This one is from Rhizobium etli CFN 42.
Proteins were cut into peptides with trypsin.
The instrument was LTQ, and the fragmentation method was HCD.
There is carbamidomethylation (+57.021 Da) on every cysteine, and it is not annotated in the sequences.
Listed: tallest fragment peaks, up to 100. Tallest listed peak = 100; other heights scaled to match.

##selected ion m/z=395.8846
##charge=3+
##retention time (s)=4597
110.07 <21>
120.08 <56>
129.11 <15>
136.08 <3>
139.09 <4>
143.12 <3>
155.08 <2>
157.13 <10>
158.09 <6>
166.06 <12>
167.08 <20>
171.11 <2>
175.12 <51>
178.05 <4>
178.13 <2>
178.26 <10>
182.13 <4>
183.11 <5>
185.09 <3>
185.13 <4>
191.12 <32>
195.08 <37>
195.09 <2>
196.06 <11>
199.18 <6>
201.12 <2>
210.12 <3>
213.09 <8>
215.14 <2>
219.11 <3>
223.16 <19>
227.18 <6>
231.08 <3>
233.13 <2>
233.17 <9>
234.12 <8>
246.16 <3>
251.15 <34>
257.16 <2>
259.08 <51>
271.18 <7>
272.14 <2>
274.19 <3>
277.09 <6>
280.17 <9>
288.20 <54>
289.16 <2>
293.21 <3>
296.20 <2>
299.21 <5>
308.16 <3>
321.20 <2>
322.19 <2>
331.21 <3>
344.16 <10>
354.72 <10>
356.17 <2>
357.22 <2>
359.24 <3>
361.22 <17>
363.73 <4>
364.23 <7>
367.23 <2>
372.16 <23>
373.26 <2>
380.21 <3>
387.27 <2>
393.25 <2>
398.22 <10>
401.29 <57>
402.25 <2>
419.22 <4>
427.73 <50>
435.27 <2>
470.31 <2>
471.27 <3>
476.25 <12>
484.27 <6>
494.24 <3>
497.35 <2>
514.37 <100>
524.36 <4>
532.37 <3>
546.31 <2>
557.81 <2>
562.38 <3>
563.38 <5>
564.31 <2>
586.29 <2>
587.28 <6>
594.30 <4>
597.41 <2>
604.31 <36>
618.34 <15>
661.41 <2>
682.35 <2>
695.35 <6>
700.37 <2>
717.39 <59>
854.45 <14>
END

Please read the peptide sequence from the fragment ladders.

Charge 3+ and m/z 395.8846 put the neutral mass of the precursor at 1184.632 Da.

From the C-terminus, the y series, with water plus one proton (19.018) as its origin:
y1 175.12: +156.10 = R
y2 274.19: +99.07 = V
y3 361.22: +87.03 = S
y4 476.25: +115.03 = D
y5 604.31: +128.06 = Q
y6 717.39: +113.08 = L/I
y7 854.45: +137.06 = H
MH+ exceeds the last y ion by 331.19, corresponding to an unread stretch

Together the steps give <gap 331.19>HLQDSVR, with each open stretch written as its mass. I and L are not distinguished.

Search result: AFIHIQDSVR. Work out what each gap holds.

The gap of 331.19 is AFI, calculated 331.190.
Whole peptide: calculated 1184.630 Da, measured 1184.632.

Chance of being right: 99%
Identified fragments: 175.12 (y1), 274.19 (y2), 361.22 (y3), 476.25 (y4), 604.31 (y5), 717.39 (y6), 854.45 (y7), 427.73 (y7(2+)), 484.27 (y8(2+)), 557.81 (y9(2+)), 219.11 (b2), 158.09 (y1-NH3), 257.16 (y2-NH3), 586.29 (y5-H2O), 587.28 (y5-NH3), 700.37 (y6-NH3), 419.22 (y7-NH3(2+)), 191.12 (a2), 364.23 (internal IHI), 398.22 (internal FIH), 494.24 (internal HIQD), 110.07 (immonium H), 120.08 (immonium F)